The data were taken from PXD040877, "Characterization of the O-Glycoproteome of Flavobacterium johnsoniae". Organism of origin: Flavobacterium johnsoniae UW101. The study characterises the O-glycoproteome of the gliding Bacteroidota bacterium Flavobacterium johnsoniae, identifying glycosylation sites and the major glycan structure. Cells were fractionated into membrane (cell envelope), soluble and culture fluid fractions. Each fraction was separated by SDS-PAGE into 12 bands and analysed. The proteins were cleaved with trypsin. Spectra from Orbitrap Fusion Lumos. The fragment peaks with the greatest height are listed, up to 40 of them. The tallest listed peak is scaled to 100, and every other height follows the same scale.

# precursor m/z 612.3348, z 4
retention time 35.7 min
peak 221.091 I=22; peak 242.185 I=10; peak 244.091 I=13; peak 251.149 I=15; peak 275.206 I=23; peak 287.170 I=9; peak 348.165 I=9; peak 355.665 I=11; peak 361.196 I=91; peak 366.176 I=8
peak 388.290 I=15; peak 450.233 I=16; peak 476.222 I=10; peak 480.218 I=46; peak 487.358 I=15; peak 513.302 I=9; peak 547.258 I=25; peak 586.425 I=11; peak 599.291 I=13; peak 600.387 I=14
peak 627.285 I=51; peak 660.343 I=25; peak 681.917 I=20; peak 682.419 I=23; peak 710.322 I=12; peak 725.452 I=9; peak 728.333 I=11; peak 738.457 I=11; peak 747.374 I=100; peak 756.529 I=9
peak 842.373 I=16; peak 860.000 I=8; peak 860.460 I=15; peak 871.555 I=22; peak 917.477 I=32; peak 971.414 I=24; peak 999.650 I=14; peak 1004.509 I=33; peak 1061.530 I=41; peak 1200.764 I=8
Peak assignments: {"b5": 627.285, "b4": 480.218, "b8": 971.414, "y2": 275.206, "y12++ isotope": 682.419, "y8": 871.555, "y12++": 681.917, "b7": 842.373, "b2": 251.149, "y4": 487.358, "y3": 388.290, "y11++": 600.387, "y9": 999.650, "a5": 599.291, "int(NE)": 244.091, "b6-H2O": 710.322, "y13++": 738.457, "b6-H2O++": 355.665, "y5": 586.425, "b6": 728.333, "int(IK)": 242.185, "b3-H2O": 348.165, "y7": 756.529, "y15++": 860.000, "b3": 366.176}
Top candidate: HLDNFTNELYSIKDGIVVIKK
Probability correct: 99%